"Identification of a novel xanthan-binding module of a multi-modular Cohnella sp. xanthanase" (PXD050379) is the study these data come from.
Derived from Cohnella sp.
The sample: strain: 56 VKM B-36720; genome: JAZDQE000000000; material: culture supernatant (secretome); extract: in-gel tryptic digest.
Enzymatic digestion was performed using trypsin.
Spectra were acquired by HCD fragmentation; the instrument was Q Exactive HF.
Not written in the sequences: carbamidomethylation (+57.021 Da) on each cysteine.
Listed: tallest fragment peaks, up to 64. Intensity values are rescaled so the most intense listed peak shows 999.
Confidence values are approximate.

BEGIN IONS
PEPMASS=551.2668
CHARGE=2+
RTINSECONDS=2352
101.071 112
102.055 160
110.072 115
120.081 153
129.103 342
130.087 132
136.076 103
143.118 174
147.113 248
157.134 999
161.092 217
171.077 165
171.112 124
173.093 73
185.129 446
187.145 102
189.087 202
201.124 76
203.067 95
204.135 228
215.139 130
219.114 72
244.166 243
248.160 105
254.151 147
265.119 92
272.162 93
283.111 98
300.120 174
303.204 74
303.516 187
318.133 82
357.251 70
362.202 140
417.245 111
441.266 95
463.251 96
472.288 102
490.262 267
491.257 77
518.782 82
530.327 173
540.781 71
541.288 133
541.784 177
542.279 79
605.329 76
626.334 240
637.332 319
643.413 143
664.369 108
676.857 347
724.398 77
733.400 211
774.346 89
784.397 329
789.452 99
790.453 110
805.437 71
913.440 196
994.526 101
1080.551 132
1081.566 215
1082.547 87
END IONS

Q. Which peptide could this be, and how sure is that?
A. TSEFFGASGAK
Estimated probability: 99%

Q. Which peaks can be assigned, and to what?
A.
102.06,imm E
120.08,imm F
129.10,y1-H2O
130.09,y1-NH3
147.11,y1
161.09,a2
171.08,b2-H2O
189.09,b2
201.12,y2-NH3
300.12,b3-H2O
318.13,b3
362.20,y4
490.26,y6
637.33,y7
784.40,y8
913.44,y9